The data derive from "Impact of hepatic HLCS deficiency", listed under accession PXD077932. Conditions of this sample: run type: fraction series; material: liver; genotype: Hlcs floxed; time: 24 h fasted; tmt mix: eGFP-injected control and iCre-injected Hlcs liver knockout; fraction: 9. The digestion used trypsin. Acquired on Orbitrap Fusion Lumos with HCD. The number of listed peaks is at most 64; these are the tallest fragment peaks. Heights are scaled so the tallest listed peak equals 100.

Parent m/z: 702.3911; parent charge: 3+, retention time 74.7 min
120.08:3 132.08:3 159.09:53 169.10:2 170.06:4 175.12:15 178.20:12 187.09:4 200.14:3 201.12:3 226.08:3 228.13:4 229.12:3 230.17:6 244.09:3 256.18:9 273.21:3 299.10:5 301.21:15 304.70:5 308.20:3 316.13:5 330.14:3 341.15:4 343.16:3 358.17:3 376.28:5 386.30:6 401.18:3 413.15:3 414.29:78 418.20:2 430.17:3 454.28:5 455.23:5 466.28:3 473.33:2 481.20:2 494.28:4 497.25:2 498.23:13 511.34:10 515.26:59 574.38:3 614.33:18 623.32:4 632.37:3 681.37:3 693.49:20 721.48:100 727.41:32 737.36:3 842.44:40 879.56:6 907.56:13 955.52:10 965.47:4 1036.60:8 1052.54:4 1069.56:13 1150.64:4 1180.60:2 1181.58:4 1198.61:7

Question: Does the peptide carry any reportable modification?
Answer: Yes. To report: a TMT 6/10/11-plex tag on the N-terminus.

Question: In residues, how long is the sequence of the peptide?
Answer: It has 17 residues.

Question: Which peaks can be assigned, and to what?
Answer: 159.09 -> immonium W | 169.10 -> PA internal | 175.12 -> y1 | 200.14 -> NL-CO internal | 201.12 -> LD-CO internal | 226.08 -> EN-H2O internal | 228.13 -> NL internal | 229.12 -> LD internal | 230.17 -> whole tag | 244.09 -> EN internal | 273.21 -> a1 | 301.21 -> b1 | 308.20 -> LPP internal | 316.13 -> WE internal | 330.14 -> y3-NH3 | 341.15 -> PAGD internal | 343.16 -> NLD internal | 386.30 -> a2 | 401.18 -> y4-NH3 | 414.29 -> b2 | 418.20 -> y4 | 430.17 -> WEN internal | 494.28 -> PPLW internal | 497.25 -> y5-H2O | 498.23 -> y5-NH3 | 511.34 -> b3 | 515.26 -> y5 | 614.33 -> y6 | 623.32 -> PPLWE internal | 693.49 -> a5 | 721.48 -> b5 | 727.41 -> y7 | 737.36 -> PPLWEN internal | 842.44 -> y8 | 879.56 -> a6 | 907.56 -> b6 | 955.52 -> y9 | 1036.60 -> b7 | 1052.54 -> y10-NH3 | 1069.56 -> y10 | 1150.64 -> b8 | 1180.60 -> y11-H2O | 1181.58 -> y11-NH3 | 1198.61 -> y11

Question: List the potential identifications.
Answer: [TMT6plex]-ALPPLWENLDLVPAGDR
Estimated probability: 99%

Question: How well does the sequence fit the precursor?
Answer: Error in ppm: -0.2 (calculated m/z 702.3913).

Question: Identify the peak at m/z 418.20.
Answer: Assignment for m/z 418.20: y4, i.e. the last 4 residues (AGDR), charge 1+.